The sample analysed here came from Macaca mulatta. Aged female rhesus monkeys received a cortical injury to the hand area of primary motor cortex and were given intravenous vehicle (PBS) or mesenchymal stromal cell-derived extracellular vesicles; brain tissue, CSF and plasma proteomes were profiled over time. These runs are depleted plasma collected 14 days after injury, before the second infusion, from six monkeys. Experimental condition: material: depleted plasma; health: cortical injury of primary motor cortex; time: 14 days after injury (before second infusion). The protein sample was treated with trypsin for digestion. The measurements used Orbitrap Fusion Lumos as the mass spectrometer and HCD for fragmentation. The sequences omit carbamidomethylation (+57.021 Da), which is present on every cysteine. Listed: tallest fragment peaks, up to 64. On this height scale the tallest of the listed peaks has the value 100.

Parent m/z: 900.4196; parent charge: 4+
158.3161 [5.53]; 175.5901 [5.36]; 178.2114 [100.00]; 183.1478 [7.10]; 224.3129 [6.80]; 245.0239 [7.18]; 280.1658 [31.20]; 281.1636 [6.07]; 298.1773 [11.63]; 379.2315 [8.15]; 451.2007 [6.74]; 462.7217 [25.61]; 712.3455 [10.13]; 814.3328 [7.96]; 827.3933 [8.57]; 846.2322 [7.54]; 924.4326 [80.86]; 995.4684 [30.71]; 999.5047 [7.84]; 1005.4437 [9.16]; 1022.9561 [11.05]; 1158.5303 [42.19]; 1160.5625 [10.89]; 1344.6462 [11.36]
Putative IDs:
  DSTGKCGPPPPIDNGDTTSFPLSVYAPDSSVEYK, 60%
  other, 40%
Ions assigned:
y6: 712.3455
y7 +D: 827.3933
y8 +P: 924.4326
y8(2+): 462.7217
y9 +A: 995.4684
y10 +Y: 1158.5303
y12 +SV: 1344.6462
b20(2+): 1022.9561
int(PLS-H2O): 280.1658
int(PLS): 298.1773